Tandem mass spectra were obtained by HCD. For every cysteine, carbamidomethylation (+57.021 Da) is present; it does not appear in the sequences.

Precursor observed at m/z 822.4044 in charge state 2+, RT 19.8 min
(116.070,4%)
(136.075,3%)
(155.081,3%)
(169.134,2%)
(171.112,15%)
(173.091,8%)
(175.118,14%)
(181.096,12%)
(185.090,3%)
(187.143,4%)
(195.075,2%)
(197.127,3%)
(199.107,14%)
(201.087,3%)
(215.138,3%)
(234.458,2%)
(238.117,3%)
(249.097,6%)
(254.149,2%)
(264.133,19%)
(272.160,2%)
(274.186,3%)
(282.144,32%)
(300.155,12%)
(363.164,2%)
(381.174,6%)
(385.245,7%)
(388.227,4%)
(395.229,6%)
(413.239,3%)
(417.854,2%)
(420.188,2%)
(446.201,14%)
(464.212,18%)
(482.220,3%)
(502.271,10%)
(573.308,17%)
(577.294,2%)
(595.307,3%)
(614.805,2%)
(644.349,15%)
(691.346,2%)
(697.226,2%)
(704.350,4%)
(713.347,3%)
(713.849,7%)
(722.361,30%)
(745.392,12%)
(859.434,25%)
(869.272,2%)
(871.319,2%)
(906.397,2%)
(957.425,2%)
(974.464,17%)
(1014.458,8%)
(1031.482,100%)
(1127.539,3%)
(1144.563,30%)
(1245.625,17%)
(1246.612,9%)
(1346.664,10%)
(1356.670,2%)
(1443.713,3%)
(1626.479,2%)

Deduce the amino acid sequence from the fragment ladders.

The neutral mass of the precursor (m/z 822.4044, 2+) is 1642.794 Da.

y-ion ladder, read starting at the C-terminus, from H2O plus a proton (19.018):
y1 175.118: +156.100 = R
y2 274.186: +99.068 = V
y3 388.227: +114.041 = N
y4 502.271: +114.044 = N
y5 573.308: +71.037 = A
y6 644.349: +71.041 = A
y7 745.392: +101.043 = T
y8 859.434: +114.042 = N
y9 974.464: +115.030 = D
y10 1031.482: +57.018 = G
y11 1144.563: +113.081 = L/I
y12 1245.625: +101.062 = T
y13 1346.664: +101.039 = T
y14 1443.713: +97.049 = P
From the last y ion to the intact peptide (MH+): 200.09 = perhaps A + E (order unknown)

The steps fix [200.09 Da]PTTLGDNTAANNVR, where a mass stands for residues that they leave open. L is written for L/I.

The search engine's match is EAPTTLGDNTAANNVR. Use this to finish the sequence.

200.09 Da is EA, whose residues add up to 200.080.
Whole peptide: calculated 1642.791 Da, measured 1642.794.

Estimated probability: 99%
Assigned peaks: 1031.482: y10 | 282.144: PTT-H2O internal | 1144.563: y11 | 722.361: y14++ | 859.434: y8 | 1245.625: y12 | 573.308: y5 | 974.464: y9 | 644.349: y6 | 171.112: LG internal | 175.118: y1 | 199.107: PT internal | 300.155: PTT internal | 181.096: PT-H2O internal | 745.392: y7 | 1346.664: y13 | 502.271: y4 | 173.091: a2 | 1014.458: y10-NH3 | 713.849: y14-NH3++ | 381.174: b4-H2O | 388.227: y3 | 187.143: TL-CO internal | 595.307: b6-H2O | 482.220: b5-H2O | 413.239: PTTL internal | 215.138: TL internal | 274.186: y2 | 1443.713: y14 | 201.087: b2 | 1127.539: y11-NH3 | 713.347: y14-H2O++ | 197.127: TL-H2O internal | 957.425: y9-NH3 | 272.160: TLG internal | 254.149: TLG-H2O internal